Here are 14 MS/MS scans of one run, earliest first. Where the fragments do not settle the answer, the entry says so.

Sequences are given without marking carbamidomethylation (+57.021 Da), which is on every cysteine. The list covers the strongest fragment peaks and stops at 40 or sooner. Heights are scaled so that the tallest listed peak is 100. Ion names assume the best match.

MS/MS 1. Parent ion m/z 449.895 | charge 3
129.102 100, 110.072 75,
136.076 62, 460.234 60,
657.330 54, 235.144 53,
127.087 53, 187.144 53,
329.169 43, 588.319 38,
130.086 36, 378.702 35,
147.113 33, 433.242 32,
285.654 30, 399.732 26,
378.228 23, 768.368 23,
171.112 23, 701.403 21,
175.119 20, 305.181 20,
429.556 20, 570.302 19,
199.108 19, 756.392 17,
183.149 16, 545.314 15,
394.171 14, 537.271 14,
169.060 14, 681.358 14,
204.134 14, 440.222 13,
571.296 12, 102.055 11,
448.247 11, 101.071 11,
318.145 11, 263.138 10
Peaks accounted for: 147.11 -> y1 | 204.13 -> y2 | 305.18 -> y3 | 433.24 -> y5 | 570.30 -> y6 | 285.65 -> y6^2+ | 657.33 -> y7 | 329.17 -> y7^2+ | 756.39 -> y8 | 378.70 -> y8^2+ | 460.23 -> y9^2+ | 588.32 -> y12^2+ | 129.10 -> y1-H2O | 130.09 -> y1-NH3 | 235.14 -> int YV-CO | 263.14 -> int YV | 102.06 -> immonium E | 110.07 -> immonium H | 136.08 -> immonium Y
Ranked matches:
1. (carb)-EGAKYVSHGATGK	near certain

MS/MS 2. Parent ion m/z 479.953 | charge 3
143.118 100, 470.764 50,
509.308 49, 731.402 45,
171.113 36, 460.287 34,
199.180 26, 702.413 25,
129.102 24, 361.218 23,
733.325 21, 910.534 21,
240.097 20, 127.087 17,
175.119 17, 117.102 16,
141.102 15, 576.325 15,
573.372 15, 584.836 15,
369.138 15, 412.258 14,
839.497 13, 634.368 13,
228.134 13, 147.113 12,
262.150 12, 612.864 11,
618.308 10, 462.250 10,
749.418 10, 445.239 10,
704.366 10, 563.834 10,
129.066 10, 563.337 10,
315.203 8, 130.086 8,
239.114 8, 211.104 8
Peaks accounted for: 147.11 -> y1 | 315.20 -> y3 | 412.26 -> y4 | 509.31 -> y5 | 839.50 -> y8 | 910.53 -> y9 | 563.34 -> y11^2+ | 612.86 -> y12^2+ | 129.10 -> y1-H2O | 130.09 -> y1-NH3 | 361.22 -> y7-NH3^2+ | 563.83 -> y11^2+ iso1
Ranked matches:
1. (carb)-AVVSKATTKPPPAK	very likely
2. AVVSK(carb)ATTKPPPAK	long shot
The doubt is over which residue is modified.

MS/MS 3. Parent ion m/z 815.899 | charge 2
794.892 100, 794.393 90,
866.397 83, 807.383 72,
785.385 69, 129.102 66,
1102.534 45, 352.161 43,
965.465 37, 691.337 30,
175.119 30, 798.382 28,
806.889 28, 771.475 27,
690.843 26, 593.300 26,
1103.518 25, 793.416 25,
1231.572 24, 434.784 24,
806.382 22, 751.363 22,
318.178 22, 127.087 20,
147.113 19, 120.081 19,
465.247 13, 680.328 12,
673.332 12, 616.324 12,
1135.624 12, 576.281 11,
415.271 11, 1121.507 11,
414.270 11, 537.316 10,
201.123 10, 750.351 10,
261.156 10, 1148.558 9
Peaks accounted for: 147.11 -> y1 | 261.16 -> y2 | 318.18 -> y3 | 465.25 -> y4 | 593.30 -> y5 | 866.40 -> y8 | 965.47 -> y9 | 1102.53 -> y10 | 1231.57 -> y11 | 680.33 -> y12^2+ | 129.10 -> y1-H2O | 576.28 -> y5-NH3 | 806.89 -> p-H2O^2+ | 807.38 -> p-NH3^2+ | 120.08 -> immonium F
Ranked matches:
1. (carb)-EVKEHVGTDQFGNK	near certain

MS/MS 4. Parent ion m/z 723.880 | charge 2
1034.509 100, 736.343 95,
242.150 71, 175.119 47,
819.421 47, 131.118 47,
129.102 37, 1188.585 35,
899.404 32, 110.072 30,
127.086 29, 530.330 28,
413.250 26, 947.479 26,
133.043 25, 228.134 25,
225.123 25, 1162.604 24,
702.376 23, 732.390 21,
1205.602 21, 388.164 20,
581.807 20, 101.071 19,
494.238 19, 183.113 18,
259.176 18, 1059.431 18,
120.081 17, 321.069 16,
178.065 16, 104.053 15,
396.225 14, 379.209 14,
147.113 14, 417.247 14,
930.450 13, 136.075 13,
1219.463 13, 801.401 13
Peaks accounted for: 175.12 -> y1 | 417.25 -> y3 | 530.33 -> y4 | 732.39 -> y6 | 819.42 -> y7 | 947.48 -> y8 | 1034.51 -> y9 | 1162.60 -> y10 | 581.81 -> y10^2+ | 413.25 -> b3 | 930.45 -> y8-NH3 | 396.23 -> b3-NH3 | 129.10 -> a1 | 101.07 -> immonium Q
Ranked matches:
1. (carb)-LQKSQSSDLLER	near certain

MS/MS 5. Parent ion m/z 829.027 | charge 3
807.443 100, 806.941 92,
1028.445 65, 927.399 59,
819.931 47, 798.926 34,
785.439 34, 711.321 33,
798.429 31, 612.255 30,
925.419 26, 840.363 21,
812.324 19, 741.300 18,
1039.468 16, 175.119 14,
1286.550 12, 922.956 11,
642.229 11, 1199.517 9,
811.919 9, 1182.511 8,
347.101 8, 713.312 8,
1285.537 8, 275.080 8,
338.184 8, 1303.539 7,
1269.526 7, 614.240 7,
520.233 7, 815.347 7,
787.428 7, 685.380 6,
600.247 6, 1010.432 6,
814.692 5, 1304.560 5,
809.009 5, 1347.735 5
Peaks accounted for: 175.12 -> y1 | 338.18 -> y2 | 612.26 -> y4 | 711.32 -> y5 | 840.36 -> y6 | 927.40 -> y7 | 1028.45 -> y8 | 347.10 -> b3 | 642.23 -> b6 | 741.30 -> b7 | 812.32 -> b8 | 925.42 -> b9 | 1039.47 -> b10 | 520.23 -> b10^2+ | 600.25 -> b11^2+ | 1010.43 -> y8-H2O | 1182.51 -> y9-NH3 | 275.08 -> int NC
Ranked matches:
1. CGETGHVAINCSK(carb)TSEVNCYR	near certain

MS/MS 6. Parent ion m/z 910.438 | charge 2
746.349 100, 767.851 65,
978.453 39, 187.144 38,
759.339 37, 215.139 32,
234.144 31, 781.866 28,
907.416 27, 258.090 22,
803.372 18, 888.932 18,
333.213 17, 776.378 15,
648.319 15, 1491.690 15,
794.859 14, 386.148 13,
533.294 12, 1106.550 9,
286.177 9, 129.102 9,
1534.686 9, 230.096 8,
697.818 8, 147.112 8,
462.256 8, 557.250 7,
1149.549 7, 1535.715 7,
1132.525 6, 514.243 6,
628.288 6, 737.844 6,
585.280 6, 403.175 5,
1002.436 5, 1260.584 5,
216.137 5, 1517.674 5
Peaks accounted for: 147.11 -> y1 | 234.14 -> y2 | 333.21 -> y3 | 462.26 -> y4 | 533.29 -> y5 | 648.32 -> y6 | 776.38 -> y7 | 907.42 -> y8 | 978.45 -> y9 | 1106.55 -> y10 | 697.82 -> y12^2+ | 1491.69 -> y13 | 746.35 -> y13^2+ | 781.87 -> y14^2+ | 129.10 -> y1-H2O | 216.14 -> y2-H2O | 514.24 -> b9-NH3^2+ | 230.10 -> int PC-CO | 258.09 -> int PC | 386.15 -> int PCQ | 585.28 -> int PCQKA
Ranked matches:
1. (carb)-TIAPCQKAMQDAEVSK	toss-up
2. TIAPCQK(carb)AMQDAEVSK	toss-up
The doubt is over which residue is modified.

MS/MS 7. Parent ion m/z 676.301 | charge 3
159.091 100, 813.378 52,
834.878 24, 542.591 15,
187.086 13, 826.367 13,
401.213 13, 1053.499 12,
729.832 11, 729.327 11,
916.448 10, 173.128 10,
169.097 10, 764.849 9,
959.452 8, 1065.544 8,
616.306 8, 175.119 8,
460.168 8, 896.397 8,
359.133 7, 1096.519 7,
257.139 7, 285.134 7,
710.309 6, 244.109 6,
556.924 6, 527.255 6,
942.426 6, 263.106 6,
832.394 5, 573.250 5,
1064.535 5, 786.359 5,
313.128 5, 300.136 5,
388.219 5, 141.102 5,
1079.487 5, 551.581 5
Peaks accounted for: 175.12 -> y1 | 401.21 -> y3 | 616.31 -> y5 | 916.45 -> y8 | 1053.50 -> y9 | 527.26 -> y9^2+ | 729.33 -> y12^2+ | 764.85 -> y13^2+ | 813.38 -> y14^2+ | 542.59 -> y14^3+ | 141.10 -> int PA-CO | 169.10 -> int PA | 244.11 -> int GW | 300.14 -> int PAM | 460.17 -> int PAMC | 573.25 -> int PAMCI | 710.31 -> int PAMCIH | 159.09 -> immonium W | 729.83 -> y12^2+ iso1
Ranked matches:
1. (carb)-DGWPAMCIHGDKSQPER	near certain

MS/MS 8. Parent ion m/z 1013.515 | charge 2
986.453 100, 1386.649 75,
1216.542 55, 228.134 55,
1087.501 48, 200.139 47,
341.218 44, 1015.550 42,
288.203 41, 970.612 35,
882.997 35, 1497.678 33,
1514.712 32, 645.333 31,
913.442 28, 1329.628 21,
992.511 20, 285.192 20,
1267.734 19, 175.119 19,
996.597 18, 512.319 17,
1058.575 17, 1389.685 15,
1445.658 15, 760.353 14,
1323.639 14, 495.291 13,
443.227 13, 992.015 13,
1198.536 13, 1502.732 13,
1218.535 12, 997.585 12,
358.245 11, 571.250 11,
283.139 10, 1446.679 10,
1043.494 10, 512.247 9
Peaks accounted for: 175.12 -> y1 | 288.20 -> y2 | 645.33 -> y5 | 760.35 -> y6 | 986.45 -> y8 | 1087.50 -> y9 | 1216.54 -> y10 | 1329.63 -> y11 | 1386.65 -> y12 | 1514.71 -> y13 | 228.13 -> b2 | 341.22 -> b3 | 512.32 -> b4 | 1198.54 -> y10-H2O | 1497.68 -> y13-NH3 | 495.29 -> b4-NH3 | 200.14 -> a2 | 285.19 -> int LK(carb)
Ranked matches:
1. NILK(carb)QGIETPEDQNDLR	very likely

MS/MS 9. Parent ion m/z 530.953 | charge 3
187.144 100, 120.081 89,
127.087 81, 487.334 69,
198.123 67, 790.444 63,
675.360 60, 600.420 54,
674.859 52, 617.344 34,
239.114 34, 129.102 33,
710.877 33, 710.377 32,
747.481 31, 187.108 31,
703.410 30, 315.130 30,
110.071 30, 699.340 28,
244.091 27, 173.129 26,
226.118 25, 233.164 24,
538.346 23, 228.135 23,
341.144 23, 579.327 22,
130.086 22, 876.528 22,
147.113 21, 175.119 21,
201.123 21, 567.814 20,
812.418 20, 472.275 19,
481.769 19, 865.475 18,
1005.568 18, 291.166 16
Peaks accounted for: 147.11 -> y1 | 487.33 -> y4 | 600.42 -> y5 | 747.48 -> y6 | 876.53 -> y7 | 1005.57 -> y8 | 567.81 -> y9^2+ | 617.34 -> y10^2+ | 674.86 -> y11^2+ | 710.38 -> y12^2+ | 129.10 -> y1-H2O | 130.09 -> y1-NH3 | 226.12 -> b2-NH3 | 341.14 -> b3-NH3 | 120.08 -> immonium F | 675.36 -> y11^2+ iso1 | 710.88 -> y12^2+ iso1
Ranked matches:
1. (carb)-KADVEEEFLALRK	near certain

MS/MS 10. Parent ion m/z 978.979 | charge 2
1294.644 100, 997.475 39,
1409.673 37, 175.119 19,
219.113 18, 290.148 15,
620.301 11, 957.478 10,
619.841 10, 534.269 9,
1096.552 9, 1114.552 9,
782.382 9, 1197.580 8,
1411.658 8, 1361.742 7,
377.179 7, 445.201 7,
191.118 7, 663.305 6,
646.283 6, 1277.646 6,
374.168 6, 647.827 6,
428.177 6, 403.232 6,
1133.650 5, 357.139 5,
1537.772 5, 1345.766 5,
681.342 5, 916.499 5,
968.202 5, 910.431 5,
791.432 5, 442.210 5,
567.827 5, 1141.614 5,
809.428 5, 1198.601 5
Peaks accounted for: 175.12 -> y1 | 290.15 -> y2 | 403.23 -> y3 | 534.27 -> y4 | 681.34 -> y5 | 782.38 -> y6 | 910.43 -> y7 | 997.48 -> y8 | 1096.55 -> y9 | 1197.58 -> y10 | 1294.64 -> y11 | 647.83 -> y11^2+ | 1409.67 -> y12 | 1537.77 -> y13 | 663.31 -> b6 | 646.28 -> b6-NH3 | 377.18 -> int QTF
Ranked matches:
1. (carb)-FAASKDPTVSQTFMLDR	very likely

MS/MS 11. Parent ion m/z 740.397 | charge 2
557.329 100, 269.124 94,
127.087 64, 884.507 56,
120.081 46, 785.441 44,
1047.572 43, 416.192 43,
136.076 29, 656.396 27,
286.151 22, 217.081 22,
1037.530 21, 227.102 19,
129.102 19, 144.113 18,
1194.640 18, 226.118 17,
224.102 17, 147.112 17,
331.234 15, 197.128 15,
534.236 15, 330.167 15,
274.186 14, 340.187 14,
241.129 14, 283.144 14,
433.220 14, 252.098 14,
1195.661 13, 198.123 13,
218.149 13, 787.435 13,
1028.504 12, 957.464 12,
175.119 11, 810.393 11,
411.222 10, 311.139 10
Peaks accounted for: 147.11 -> y1 | 218.15 -> y2 | 331.23 -> y3 | 557.33 -> y5 | 656.40 -> y6 | 785.44 -> y7 | 884.51 -> y8 | 1047.57 -> y9 | 1194.64 -> y10 | 286.15 -> b2 | 433.22 -> b3 | 129.10 -> y1-H2O | 269.12 -> b2-NH3 | 416.19 -> b3-NH3 | 144.11 -> a1 | 197.13 -> int VP | 227.10 -> int PE | 283.14 -> int FY-CO | 311.14 -> int FY | 340.19 -> int PEL | 411.22 -> int PELA | 120.08 -> immonium F | 136.08 -> immonium Y
Ranked matches:
1. (carb)-KNFYVEVPELAK	very likely
2. K(carb)NFYVEVPELAK	long shot
The doubt is over which residue is modified.

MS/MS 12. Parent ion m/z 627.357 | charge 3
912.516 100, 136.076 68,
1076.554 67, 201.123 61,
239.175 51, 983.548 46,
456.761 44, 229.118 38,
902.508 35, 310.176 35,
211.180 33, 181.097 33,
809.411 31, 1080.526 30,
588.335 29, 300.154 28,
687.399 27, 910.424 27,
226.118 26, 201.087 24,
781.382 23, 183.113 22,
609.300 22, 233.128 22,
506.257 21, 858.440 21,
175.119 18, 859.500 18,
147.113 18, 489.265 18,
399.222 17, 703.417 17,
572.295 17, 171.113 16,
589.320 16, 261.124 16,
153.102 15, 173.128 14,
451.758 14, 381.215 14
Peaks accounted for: 147.11 -> y1 | 489.27 -> y5 | 588.34 -> y6 | 687.40 -> y7 | 912.52 -> y9 | 456.76 -> y9^2+ | 983.55 -> y10 | 229.12 -> b2 | 399.22 -> b4 | 310.18 -> b3-H2O | 381.22 -> b4-H2O | 201.12 -> a2 | 300.15 -> int VAE
Ranked matches:
1. EVVAEVVK(carb)APQVVAEAAK	likely
2. (carb)-EVVAEVVKAPQVVAEAAK	long shot
The doubt is over which residue is modified.

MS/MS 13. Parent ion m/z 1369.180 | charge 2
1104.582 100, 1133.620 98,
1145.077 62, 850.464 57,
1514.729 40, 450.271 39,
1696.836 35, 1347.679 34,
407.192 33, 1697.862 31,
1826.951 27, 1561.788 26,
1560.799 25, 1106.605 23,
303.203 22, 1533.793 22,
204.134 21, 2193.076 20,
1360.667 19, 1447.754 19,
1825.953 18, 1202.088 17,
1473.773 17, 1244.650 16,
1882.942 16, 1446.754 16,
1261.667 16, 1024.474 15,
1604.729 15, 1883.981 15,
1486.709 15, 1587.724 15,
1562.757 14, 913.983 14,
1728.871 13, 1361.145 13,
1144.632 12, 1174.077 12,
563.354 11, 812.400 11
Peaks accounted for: 204.13 -> y2 | 303.20 -> y3 | 450.27 -> y4 | 563.35 -> y5 | 850.46 -> y8 | 1133.62 -> y11 | 1261.67 -> y12 | 1446.75 -> y14 | 1533.79 -> y15 | 1696.84 -> y16 | 1882.94 -> y18 | 1145.08 -> y22^2+ | 1202.09 -> y24^2+ | 1604.73 -> b15 | 1244.65 -> y12-NH3 | 1024.47 -> b10-NH3 | 1587.72 -> b15-NH3 | 1360.67 -> p-NH3^2+ | 407.19 -> int PPPD | 1447.75 -> y14 iso1
Ranked matches:
1. (carb)-KYGGPPPDSVYSGQQPSVGTEIFVGK	near certain

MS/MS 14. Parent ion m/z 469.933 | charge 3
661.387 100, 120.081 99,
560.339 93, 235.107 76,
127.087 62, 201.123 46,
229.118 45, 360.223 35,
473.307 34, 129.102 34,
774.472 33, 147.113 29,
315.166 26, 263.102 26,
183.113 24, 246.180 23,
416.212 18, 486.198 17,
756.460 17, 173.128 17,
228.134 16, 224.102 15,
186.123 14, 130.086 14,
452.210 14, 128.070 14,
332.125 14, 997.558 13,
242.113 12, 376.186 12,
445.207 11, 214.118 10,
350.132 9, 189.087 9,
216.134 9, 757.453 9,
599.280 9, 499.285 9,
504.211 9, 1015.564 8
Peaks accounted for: 147.11 -> y1 | 246.18 -> y2 | 360.22 -> y3 | 473.31 -> y4 | 560.34 -> y5 | 661.39 -> y6 | 774.47 -> y7 | 229.12 -> b2 | 376.19 -> b3 | 129.10 -> y1-H2O | 130.09 -> y1-NH3 | 756.46 -> y7-H2O | 445.21 -> b4-H2O | 416.21 -> b7-NH3^2+ | 201.12 -> a2 | 186.12 -> int NV-CO | 189.09 -> int TS | 214.12 -> int NV | 228.13 -> int LN | 235.11 -> int FS | 263.10 -> int DF | 315.17 -> int SLN | 332.13 -> int DFS-H2O | 350.13 -> int DFS | 120.08 -> immonium F
Ranked matches:
1. IDFSK(carb)LTSLNVK	toss-up
2. (carb)-IDFSKLTSLNVK	toss-up
The doubt is over which residue is modified.

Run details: The sample analysed here came from Homo sapiens. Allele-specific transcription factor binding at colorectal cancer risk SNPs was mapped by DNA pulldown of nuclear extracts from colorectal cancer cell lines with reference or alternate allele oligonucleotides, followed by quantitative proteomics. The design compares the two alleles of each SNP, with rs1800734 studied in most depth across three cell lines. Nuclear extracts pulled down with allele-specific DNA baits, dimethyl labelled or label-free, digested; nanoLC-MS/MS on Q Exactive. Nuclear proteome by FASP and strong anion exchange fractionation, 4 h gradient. Sample details: strain: LoVo. The peptides come from proteins digested with trypsin. The spectra were recorded with HCD fragmentation.